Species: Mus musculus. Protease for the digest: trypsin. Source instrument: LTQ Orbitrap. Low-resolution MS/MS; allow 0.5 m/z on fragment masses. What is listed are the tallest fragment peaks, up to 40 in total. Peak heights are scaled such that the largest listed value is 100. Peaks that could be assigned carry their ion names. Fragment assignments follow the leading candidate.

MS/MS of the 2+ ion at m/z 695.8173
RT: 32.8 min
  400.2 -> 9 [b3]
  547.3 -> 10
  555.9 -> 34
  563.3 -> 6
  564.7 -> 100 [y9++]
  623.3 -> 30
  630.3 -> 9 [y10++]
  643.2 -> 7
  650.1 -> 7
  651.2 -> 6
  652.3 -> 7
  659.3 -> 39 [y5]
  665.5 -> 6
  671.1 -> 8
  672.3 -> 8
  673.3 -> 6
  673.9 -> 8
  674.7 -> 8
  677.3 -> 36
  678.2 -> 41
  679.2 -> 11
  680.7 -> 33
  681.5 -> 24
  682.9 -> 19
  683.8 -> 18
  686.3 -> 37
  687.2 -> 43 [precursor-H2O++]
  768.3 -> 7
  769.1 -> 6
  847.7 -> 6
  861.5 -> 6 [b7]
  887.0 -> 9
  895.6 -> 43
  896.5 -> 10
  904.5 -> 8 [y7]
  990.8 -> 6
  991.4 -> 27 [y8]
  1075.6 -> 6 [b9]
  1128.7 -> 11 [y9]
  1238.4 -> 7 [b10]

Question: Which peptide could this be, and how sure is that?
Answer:
1. MMHSNMETLYK[Label:13C(6)] 99%